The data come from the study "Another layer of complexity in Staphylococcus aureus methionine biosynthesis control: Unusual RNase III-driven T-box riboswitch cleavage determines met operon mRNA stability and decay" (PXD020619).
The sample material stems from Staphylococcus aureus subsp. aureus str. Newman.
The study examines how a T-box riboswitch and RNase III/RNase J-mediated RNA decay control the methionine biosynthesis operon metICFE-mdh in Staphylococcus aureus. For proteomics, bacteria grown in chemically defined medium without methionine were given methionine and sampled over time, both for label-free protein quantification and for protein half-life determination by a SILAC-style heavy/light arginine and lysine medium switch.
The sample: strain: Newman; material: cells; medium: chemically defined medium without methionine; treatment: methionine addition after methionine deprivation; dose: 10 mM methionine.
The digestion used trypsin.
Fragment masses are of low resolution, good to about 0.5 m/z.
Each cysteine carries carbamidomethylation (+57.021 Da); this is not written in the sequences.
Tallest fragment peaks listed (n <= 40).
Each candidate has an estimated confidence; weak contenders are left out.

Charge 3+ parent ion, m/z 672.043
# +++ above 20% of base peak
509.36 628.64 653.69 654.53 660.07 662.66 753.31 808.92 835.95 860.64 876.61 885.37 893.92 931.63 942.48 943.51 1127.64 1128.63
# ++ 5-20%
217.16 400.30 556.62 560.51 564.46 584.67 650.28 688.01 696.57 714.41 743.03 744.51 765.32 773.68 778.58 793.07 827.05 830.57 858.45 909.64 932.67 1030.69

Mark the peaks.
509.36 (y4), 909.64 (y8), 560.51 (y10(2+) +PI), 743.03 (y13(2+) +TQK(+8)), 778.58 (y14(2+) +A), 835.95 (y15(2+) +D), 885.37 (y16(2+) +V), 942.48 (y17(2+) +I), 753.31 (b14(2+)), 858.45 (b16(2+) +PI), 827.05 (y15-H2O(2+)), 876.61 (y16-H2O(2+)), 688.01 (b13-H2O(2+)), 744.51 (b14-H2O(2+)), 793.07 (b15-H2O(2+)), 217.16 (a2), 628.64 (y11(2+) or y17(3+))

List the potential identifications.
MIVDATQK(+8)PIGETLPINR(+10) (prob. 99%)

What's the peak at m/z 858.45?
m/z 858.45 is assigned as b16(2+), that is, the first 16 residues (MIVDATQKPIGETLPI), charge 2+.